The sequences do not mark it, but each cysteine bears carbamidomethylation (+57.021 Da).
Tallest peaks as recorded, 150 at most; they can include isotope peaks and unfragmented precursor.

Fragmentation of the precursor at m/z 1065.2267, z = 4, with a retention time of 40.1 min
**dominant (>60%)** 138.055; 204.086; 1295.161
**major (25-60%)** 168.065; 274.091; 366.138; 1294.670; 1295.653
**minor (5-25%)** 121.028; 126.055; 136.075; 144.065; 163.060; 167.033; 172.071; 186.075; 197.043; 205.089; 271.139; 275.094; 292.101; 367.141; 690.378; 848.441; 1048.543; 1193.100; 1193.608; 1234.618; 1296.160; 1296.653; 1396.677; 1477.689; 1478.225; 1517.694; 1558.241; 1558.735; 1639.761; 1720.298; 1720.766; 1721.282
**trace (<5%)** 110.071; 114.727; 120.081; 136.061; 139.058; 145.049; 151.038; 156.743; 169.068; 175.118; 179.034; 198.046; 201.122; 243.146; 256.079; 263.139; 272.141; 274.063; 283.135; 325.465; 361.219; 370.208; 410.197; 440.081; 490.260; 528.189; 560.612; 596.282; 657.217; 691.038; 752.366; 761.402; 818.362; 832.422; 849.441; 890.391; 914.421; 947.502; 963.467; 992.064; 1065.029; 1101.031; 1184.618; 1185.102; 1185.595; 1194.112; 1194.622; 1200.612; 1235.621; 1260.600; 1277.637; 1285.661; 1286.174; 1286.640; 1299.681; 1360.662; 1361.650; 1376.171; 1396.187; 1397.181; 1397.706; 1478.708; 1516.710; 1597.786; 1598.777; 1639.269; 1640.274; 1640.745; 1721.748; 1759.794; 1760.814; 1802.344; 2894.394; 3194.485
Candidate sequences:
1. GCLLLSHLN[Glycan:HexNAc3Hex6NeuAc1]ETVTVSASLESVR [fairly confident]
Modifications: an N-glycan of composition HexNAc3Hex6NeuAc1 on N9
Chemical formula: C172H289N33O88S
Intensity explained: 66%
Cleavages seen: 8 of 21
Organism: Bos taurus
Precursor neutral mass: 4256.878 Da
Annotation:
204.086: HexNAc
138.055: HexNAc fragment
1295.161: Y1(2+) iso1
274.091: NeuAc-H2O
1294.670: Y1(2+)
168.065: HexNAc-2H2O
366.138: HexHexNAc
1295.653: Y1(2+) iso2
186.075: HexNAc-H2O
1296.160: Y1(2+) iso3
292.101: NeuAc
848.441: y8
205.089: HexNAc iso1
1639.761: Y5(2+) iso1
1048.543: y10
367.141: HexHexNAc iso1
1396.677: Y2(2+) iso1
690.378: y6
144.065: HexNAc fragment
1558.735: Y4(2+) iso1
275.094: NeuAc-H2O iso1
1558.241: Y4(2+)
1640.274: Y5(2+) iso2
528.189: Hex2HexNAc
139.058: HexNAc fragment iso1
1639.269: Y5(2+)
1397.181: Y2(2+) iso2
849.441: y8 iso1
490.260: y4
1396.187: Y2(2+)
175.118: y1
947.502: y9
361.219: y3
761.402: y7
169.068: HexNAc-2H2O iso1
201.122: internal LS
110.071: H immonium

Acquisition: Material from Homo sapiens was analysed. Digestion was done with trypsin. Instrument of acquisition: Q Exactive.